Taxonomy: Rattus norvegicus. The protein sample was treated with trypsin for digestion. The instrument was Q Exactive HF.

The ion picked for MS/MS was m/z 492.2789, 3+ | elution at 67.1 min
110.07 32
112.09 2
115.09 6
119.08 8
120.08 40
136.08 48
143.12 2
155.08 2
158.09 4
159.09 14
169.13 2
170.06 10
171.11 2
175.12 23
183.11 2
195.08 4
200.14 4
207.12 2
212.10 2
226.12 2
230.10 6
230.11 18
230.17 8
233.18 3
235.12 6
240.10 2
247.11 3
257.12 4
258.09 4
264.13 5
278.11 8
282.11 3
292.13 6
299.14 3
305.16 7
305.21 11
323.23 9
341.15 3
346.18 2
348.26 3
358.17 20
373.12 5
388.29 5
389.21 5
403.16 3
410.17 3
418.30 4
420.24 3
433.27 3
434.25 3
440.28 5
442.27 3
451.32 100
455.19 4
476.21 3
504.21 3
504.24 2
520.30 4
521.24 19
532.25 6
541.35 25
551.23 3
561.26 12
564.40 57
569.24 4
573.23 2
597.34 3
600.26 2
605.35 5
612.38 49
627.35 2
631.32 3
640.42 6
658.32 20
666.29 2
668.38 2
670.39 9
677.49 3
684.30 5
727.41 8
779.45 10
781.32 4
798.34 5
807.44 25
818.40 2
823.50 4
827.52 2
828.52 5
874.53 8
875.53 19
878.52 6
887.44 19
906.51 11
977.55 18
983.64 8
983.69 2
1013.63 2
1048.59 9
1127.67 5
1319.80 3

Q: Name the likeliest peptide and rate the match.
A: TQQYYNILK[TMTpro] [99%]

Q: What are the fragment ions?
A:
mz,ion
451.32,y1
564.40,y2
136.08,Y immonium
358.17,b3
521.24,b4
230.11,b2
305.21,whole tag
684.30,b5
798.34,b6
455.19,int(QYY)
569.24,int(QYYN)
781.32,b6-NH3
504.21,b4-NH3
677.49,y3
341.15,b3-NH3
212.10,b2-H2O
666.29,b5-H2O

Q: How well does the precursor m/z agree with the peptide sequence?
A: Using the theoretical m/z of 492.2790, one obtains an error of -0.2 ppm.